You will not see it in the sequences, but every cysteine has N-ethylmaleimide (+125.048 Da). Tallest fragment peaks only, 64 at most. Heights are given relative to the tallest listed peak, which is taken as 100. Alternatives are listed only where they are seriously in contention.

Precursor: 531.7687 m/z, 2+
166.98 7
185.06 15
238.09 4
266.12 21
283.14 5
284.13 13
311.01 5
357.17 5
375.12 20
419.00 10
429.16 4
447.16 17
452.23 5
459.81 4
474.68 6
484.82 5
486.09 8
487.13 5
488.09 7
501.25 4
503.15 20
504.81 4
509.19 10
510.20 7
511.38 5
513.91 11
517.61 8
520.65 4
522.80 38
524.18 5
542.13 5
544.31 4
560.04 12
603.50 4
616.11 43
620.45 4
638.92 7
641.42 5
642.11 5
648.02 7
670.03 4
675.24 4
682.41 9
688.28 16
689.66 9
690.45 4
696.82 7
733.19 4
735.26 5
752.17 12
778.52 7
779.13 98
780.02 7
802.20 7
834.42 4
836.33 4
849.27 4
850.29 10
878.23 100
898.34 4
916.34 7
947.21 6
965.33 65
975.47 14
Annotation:
* 166.98 = b2-18
* 185.06 = b2
* 266.12 = b3-18
* 284.13 = b3
* 357.17 = y2-18
* 375.12 = y2
* 429.16 = b4-18
* 447.16 = b4
* 486.09 = y3-17
* 503.15 = y3
* 522.80 = precursor-18^2+
* 542.13 = b5-18
* 616.11 = y4
* 688.28 = b6
* 779.13 = y5
* 780.02 = y5 13C
* 878.23 = y6
* 898.34 = b7-18
* 916.34 = b7
* 965.33 = y7
Putative IDs:
* PSVYLQCK - almost certain
Elemental formula: C48H75N11O14S; Precursor mass error: +1.2 ppm; Explained intensity: 65%; Protein: Scavenger receptor cysteine-rich domain-containing protein DMBT1 (Dmbt1, Q60997); Termini: one end was not made by the enzyme; Order not shown by the fragments: none

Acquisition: The enzyme used for digestion was trypsin. Instrument: Orbitrap Fusion Lumos (fragmentation by CID). MS2 resolution: low (0.5 m/z tolerance).